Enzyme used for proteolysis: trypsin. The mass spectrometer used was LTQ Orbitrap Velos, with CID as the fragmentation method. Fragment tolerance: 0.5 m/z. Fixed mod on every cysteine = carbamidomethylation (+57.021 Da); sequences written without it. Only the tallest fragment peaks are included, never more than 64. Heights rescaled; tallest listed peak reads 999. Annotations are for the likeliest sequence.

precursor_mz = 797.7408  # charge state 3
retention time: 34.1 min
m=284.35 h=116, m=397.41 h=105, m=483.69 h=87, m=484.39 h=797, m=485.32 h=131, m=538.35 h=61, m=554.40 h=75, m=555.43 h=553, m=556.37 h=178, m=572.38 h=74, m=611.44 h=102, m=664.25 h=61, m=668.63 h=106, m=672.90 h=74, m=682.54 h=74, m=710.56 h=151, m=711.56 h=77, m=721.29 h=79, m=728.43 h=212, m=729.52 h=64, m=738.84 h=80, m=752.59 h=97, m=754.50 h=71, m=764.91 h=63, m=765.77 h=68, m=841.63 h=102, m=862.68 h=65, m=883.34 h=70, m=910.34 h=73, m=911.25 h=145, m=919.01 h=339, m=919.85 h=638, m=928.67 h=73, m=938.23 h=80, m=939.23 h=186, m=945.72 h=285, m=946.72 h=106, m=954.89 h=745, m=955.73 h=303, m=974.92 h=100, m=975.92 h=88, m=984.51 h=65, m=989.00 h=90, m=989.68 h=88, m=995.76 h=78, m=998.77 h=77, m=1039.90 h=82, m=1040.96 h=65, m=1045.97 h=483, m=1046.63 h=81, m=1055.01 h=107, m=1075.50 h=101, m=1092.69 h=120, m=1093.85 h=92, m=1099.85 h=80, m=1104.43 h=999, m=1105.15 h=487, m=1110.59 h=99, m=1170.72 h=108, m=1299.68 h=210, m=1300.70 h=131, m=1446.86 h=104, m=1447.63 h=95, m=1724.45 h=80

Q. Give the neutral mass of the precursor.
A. Subtract 1.00728 from the m/z and multiply the result by 3: 2390.201 Da.

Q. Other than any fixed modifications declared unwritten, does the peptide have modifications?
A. Yes. To report: a heavy SILAC label on R21.

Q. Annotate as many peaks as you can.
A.
284.35	y2
397.41	y3
484.39	y4
555.43	y5
668.63	y6
1092.69	y9
974.92	y17^2+
1039.90	y18^2+
1075.50	y19^2+
572.38	b5
728.43	b7
841.63	b8
1170.72	b11
1299.68	b12
1446.86	b13
862.68	b15^2+
919.01	b16^2+
954.89	b17^2+
1055.01	b19^2+
1104.43	b20^2+
928.67	y8-NH3
554.40	b5-H2O
989.00	b18-H2O^2+
1045.97	b19-H2O^2+
611.44	y10^2+ or b6-H2O
945.72	y8 or b17-H2O^2+
485.32	y4 isotope
556.37	y5 isotope
729.52	b7 isotope
1093.85	y9 isotope
1300.70	b12 isotope

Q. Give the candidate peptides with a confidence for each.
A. ELAEEGVLEEAEFYNIASLVR(+10) (confidence 0.99)

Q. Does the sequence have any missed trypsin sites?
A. No, none.